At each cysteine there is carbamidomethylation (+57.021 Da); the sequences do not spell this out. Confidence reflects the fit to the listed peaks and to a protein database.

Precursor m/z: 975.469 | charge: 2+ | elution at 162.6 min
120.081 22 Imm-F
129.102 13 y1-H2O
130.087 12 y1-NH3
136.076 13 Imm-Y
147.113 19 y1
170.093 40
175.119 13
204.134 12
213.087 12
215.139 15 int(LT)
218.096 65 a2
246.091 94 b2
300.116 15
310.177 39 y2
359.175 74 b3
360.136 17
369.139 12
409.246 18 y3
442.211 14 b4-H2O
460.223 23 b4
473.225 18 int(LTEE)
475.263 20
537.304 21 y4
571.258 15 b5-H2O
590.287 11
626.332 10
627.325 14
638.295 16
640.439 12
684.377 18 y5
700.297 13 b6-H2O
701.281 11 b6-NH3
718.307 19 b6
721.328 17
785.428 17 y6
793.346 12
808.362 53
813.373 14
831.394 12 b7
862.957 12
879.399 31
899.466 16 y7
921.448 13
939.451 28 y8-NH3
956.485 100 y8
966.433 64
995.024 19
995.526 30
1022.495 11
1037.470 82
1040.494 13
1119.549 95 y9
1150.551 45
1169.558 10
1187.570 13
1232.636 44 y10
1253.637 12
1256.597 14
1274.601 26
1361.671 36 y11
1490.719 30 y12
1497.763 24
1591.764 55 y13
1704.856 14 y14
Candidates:
#1 NMLTEELYGNTFQVYK | 0.99
Formula: C88H132N20O28S; Intensity explained: 58%; Backbone bonds with an ion: 14 of 15; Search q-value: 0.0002; Neutral mass: 1948.923 Da; Residues whose order the peaks leave open: N1-M2

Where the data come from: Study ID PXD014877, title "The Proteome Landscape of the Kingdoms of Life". Recorded for this sample: organism: Gallus gallus; fraction: high-pH fraction 7. Proteins were cut into peptides with trypsin. MS instrument: Q Exactive | fragmentation: HCD.